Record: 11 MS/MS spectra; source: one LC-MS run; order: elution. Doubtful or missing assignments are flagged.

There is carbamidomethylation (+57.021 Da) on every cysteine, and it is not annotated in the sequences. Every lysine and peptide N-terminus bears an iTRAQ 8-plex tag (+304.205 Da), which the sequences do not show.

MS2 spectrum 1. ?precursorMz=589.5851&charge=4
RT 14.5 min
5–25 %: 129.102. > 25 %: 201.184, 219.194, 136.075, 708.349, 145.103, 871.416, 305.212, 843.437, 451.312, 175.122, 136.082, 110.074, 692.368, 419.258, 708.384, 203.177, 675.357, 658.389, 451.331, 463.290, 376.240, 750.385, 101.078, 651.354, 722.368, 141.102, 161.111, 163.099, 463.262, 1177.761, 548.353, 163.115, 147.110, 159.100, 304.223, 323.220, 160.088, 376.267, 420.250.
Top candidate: ASMGGYISSQSVKK (confidence 90%)
Monoisotopic mass: 2354.3396 Da | Order not shown by the fragments: A1-S2, M3-G4, G5-Y6, I7-K13
Matched peaks:
136.075: immonium Y
305.212: intact tag
451.312: y1
463.290: b2
651.354: b4
843.437: a6
871.416: b6

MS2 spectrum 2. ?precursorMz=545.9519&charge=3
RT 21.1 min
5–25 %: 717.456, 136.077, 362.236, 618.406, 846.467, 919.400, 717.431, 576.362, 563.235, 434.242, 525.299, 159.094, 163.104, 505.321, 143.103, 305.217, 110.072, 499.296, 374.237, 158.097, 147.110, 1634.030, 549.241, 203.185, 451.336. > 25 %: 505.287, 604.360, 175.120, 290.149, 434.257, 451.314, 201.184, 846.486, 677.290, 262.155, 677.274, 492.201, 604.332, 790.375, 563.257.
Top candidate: EAVLELNASDDR (confidence 99%)
Monoisotopic mass: 1634.8418 Da | Order not shown by the fragments: S9-D10
Matched peaks:
175.120: y1
290.149: y2
434.257: b1
492.201: y4
505.287: b2
563.235: y5
576.362: a3
604.360: b3
677.290: y6
717.456: b4
790.375: y7
846.486: b5
919.400: y8

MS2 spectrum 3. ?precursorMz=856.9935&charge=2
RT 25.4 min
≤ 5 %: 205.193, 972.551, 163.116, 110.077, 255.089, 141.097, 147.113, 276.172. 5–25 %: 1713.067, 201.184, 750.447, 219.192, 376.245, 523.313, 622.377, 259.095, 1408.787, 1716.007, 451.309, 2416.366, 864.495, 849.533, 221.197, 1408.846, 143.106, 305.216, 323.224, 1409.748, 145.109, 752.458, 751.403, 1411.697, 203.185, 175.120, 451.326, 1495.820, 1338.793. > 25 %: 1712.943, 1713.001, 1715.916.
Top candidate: AFVQVLGNEK (confidence 90%)
Monoisotopic mass: 1712.0082 Da | Order not shown by the fragments: G7-E9
Matched peaks:
376.245: b1
451.326: y1
523.313: b2
622.377: b3
750.447: b4
751.403: y4
864.495: y5
1713.001: parent

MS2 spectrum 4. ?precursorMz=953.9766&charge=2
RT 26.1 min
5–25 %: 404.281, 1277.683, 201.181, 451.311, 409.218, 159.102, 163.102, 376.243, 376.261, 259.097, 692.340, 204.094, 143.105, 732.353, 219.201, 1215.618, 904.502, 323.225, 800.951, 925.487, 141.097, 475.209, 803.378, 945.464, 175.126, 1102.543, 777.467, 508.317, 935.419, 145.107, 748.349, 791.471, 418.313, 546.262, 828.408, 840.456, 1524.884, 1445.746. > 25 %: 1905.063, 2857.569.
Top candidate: ASNDLWLAHADFSR (confidence 90%)
Monoisotopic mass: 1905.9640 Da | Order not shown by the fragments: S2-D4, W6-L7, H9-D11, F12-R14
Matched peaks:
376.243: b1
409.218: y3
692.340: b4
732.353: y6
803.378: y7
945.464: parent-17^2+
1102.543: y9
1215.618: y10

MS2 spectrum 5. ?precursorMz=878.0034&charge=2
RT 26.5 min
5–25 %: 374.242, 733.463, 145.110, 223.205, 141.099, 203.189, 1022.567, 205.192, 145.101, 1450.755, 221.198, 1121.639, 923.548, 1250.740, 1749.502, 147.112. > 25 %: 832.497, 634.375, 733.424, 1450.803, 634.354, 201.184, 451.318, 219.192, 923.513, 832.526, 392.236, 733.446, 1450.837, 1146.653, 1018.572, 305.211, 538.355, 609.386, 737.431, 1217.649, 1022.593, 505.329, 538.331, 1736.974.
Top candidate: SLEVVWQASK (confidence 99%)
Monoisotopic mass: 1754.0188 Da | Order not shown by the fragments: S1-L2
Matched peaks:
305.211: intact tag
451.318: y1
505.329: b2
538.355: y2
609.386: y3
634.375: b3
733.446: b4
832.497: b5
923.513: y5
1018.572: b6
1022.593: y6
1146.653: b7

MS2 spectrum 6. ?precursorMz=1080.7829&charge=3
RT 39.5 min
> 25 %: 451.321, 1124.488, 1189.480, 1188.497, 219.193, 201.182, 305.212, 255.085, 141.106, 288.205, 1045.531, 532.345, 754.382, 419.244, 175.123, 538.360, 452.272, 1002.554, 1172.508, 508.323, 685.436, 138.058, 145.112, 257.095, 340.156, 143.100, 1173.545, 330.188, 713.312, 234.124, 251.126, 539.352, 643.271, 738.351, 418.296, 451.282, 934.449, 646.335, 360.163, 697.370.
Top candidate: FGGMGM(ox)GDDPMGAMGAM(ox)GGMGGMDFSK (confidence 15%); FGGMGM(ox)GDDPMGAM(ox)GAMGGMGGMDFSK (confidence 10%); FGGMGM(ox)GDDPM(ox)GAMGAMGGMGGMDFSK (confidence 10%); FGGMGM(ox)GDDPMGAMGAMGGM(ox)GGMDFSK (confidence 10%)
Localization is not certain.
Matched peaks (top candidate):
305.212: intact tag
451.321: y1
538.360: y2
697.370: b4
754.382: b5
1045.531: y7
1188.497: b9

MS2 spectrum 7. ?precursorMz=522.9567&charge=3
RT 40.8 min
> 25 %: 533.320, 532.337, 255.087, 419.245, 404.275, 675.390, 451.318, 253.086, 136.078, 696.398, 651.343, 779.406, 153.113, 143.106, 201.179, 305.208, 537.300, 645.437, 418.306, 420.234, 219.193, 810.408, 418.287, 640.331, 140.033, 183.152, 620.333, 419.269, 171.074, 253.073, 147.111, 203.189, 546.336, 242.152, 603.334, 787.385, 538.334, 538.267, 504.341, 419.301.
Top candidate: LQELQIEFSR (confidence 90%)
Monoisotopic mass: 1565.8720 Da | Order not shown by the fragments: L1-E3, E7-R10
Matched peaks:
538.267: y4
651.343: y5
675.390: b3
779.406: y6

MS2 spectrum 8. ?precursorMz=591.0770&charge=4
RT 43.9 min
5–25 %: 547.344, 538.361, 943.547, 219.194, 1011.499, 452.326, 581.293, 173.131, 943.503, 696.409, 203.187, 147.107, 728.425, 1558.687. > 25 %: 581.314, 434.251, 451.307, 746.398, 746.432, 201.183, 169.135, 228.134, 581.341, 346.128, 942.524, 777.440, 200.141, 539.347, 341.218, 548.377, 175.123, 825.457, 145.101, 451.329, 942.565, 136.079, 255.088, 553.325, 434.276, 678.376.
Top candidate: EFPVTEDALLPVGTSLNVR (confidence 90%)
Monoisotopic mass: 2360.2894 Da | Order not shown by the fragments: T5-L10, P11-V12, G13-R19
Matched peaks:
434.251: b1
553.325: a2
581.314: b2
678.376: b3
746.398: y7
777.440: b4
942.524: y9

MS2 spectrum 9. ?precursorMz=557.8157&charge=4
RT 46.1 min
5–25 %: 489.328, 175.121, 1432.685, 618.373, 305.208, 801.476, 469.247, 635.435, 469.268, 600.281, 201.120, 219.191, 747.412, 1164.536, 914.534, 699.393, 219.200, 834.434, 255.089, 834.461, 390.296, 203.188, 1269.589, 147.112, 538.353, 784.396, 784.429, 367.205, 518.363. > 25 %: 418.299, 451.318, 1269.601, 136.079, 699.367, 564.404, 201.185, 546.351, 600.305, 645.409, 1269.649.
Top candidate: LAEESPSLSDFIALK (confidence 99%)
Monoisotopic mass: 2227.2561 Da | Order not shown by the fragments: P6-I12
Matched peaks:
390.296: a1
418.299: b1
451.318: y1
489.328: b2
564.404: y2
618.373: b3
635.435: y3
747.412: b4
834.461: b5

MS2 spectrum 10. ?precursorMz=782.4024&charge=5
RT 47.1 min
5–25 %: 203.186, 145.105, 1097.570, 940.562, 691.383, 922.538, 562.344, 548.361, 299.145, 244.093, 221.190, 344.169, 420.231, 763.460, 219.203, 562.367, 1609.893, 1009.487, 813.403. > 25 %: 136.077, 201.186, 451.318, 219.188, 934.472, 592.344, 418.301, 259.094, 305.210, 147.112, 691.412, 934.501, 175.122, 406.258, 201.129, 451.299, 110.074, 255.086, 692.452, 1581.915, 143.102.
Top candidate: TWVQDYVSLYYASDNEVTKDTELQK (confidence 90%)
Monoisotopic mass: 3907.0295 Da | Order not shown by the fragments: Q4-D5, V7-D20, T21-E22, L23-Q24
Matched peaks:
136.077: immonium Y
406.258: b1
451.318: y1
562.344: y2-17
592.344: b2
691.412: b3
692.452: y3
922.538: y5
934.501: b5
1097.570: b6

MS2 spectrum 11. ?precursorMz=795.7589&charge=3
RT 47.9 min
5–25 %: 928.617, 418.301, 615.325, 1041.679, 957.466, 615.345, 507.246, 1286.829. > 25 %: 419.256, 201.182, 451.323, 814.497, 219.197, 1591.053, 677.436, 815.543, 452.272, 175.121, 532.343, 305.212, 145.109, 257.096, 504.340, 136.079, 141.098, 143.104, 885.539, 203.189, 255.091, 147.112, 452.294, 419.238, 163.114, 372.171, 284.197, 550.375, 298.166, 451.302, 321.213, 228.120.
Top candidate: FYIGGDTSGANIAHYLLLR (confidence 90%)
Monoisotopic mass: 2384.2795 Da | Order not shown by the fragments: I3-I12, Y15-L18
Matched peaks:
175.121: y1
305.212: intact tag
452.272: b1
615.345: b2
677.436: y5
814.497: y6
885.539: y7

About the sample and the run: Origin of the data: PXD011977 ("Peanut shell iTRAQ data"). Biological source: Arachis hypogaea. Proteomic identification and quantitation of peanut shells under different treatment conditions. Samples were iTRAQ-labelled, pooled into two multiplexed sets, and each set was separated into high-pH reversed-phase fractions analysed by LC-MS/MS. Conditions of this sample: run type: fraction series; material: shell; extract: high-pH reversed-phase peptide fraction; itraq channels: mixed treatment conditions. The peptides come from proteins digested with trypsin. Acquisition was done on TripleTOF 5600.